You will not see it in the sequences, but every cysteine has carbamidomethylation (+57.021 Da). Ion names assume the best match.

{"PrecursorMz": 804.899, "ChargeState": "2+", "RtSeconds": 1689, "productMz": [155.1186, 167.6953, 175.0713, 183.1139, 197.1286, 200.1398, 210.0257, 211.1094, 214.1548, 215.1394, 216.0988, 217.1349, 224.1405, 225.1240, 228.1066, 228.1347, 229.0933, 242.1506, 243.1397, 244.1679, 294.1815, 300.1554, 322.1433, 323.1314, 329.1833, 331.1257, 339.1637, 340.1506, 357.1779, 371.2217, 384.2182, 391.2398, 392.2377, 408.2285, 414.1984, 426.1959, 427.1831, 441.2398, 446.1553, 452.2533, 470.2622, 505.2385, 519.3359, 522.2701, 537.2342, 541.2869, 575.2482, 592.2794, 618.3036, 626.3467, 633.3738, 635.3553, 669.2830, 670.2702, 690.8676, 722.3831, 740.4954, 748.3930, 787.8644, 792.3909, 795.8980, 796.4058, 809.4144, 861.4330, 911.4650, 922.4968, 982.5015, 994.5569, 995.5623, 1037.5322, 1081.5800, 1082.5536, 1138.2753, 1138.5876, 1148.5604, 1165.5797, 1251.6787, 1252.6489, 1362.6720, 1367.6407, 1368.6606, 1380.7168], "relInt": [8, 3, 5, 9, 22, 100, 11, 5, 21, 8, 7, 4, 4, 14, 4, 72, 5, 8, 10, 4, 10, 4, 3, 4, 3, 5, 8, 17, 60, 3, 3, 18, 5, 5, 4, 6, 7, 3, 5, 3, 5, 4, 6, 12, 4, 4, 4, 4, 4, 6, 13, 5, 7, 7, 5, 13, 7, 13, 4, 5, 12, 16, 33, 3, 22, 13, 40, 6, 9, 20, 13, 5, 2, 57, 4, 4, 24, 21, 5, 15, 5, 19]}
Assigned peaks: 357.1779 is b3; 809.4144 is y7; 214.1548 is a2; 1037.5322 is y9; 340.1506 is b3-NH3; 796.4058 is prec-H2O²⁺+i; 1367.6407 is y12; 225.1240 is b2-NH3; 922.4968 is y8; 722.3831 is y6; 795.8980 is prec-H2O²⁺; 522.2701 is y4; 294.1815 is y2; 339.1637 is b3-H2O; 242.1506 is b2; 670.2702 is b6-NH3; 669.2830 is b6-H2O; 427.1831 is b4-NH3; 426.1959 is b4-H2O; 331.1257 is int. DSQ; 408.2285 is y3; 446.1553 is int. DSQD; 635.3553 is y5; 792.3909 is y7-NH3; 1165.5797 is y10; 224.1405 is b2-H2O; 505.2385 is y4-NH3; 618.3036 is y11-NH3²⁺; 1148.5604 is y10-NH3; 329.1833 is a3
Best candidate: QLDSQDISSLNNFK
Probability correct: 0.99
PTMs: none
Calculated monoisotopic mass: 1607.7791 Da
Explained intensity: 35%
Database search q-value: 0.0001
Another precursor seems to contribute: NIEIGVAYDNKPFK, charge 2, m/z 804.43; its peaks: 228.1347 is b2; 470.2622 is b4; 633.3738 is y5; 911.4650 is y7; 982.5015 is y8; 1138.5876 is y10; 1251.6787 is y11; 1380.7168 is y12

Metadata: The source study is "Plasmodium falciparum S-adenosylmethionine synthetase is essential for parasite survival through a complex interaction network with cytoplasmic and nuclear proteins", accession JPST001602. Experimental condition: organism: Plasmodium falciparum; strain: NF54; extract: streptavidin pull-down of biotinylated proteins; method: nanoLC-MS/MS Orbitrap Exploris 480 DDA positive mode. Peptides were generated by digestion with trypsin. Fragmentation was done with HCD.